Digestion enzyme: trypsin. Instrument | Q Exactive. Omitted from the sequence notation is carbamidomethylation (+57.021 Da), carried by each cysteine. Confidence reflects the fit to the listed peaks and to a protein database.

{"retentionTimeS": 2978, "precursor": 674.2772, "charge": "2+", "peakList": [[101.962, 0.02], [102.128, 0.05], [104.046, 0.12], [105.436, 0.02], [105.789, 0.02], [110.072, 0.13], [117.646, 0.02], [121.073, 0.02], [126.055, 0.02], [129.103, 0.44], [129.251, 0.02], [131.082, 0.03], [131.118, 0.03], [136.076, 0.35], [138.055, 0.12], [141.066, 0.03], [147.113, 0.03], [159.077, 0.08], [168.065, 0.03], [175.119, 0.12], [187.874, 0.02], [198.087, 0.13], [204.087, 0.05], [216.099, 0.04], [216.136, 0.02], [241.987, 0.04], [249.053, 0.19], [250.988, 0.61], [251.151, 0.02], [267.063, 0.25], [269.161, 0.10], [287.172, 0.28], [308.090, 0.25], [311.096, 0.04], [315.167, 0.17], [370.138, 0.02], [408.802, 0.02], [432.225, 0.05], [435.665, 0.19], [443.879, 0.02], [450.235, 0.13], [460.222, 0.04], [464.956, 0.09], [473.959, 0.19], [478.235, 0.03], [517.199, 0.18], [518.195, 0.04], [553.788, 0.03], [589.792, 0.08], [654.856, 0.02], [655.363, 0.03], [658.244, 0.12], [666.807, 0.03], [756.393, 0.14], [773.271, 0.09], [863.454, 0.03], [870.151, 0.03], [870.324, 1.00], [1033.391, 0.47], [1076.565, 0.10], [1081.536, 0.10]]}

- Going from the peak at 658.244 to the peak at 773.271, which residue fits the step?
  Observed 115.027, residue mass 115.027, matched to aspartate (D).

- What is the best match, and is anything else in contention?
  GTGVYPDCCYR
Confidence: almost certain, 99%

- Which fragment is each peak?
  y1 at 175.119, y4 at 658.244, y5 at 773.271, y6 at 870.324, y6^2 at 435.665, y7 at 1033.391, y7^2 at 517.199, b2 at 159.077, b3 at 216.099, b4 at 315.167, b5 at 478.235, b2-H2O at 141.066, b3-H2O at 198.087, b5-H2O at 460.222, a2 at 131.082, a4 at 287.172, a5 at 450.235, immonium Y at 136.076

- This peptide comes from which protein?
  Putative 8.9 kDa protein (A0A4D5RMR8, Ixodes scapularis), residues 87 to 97; it is shared, with other genes numbering 1.

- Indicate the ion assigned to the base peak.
  Ion y6 is the peak at m/z 870.324: the last 6 residues (PDCCYR), charge 1+.

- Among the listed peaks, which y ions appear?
  y1, y4, y5, y6 and y7.

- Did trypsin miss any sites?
  No site was missed.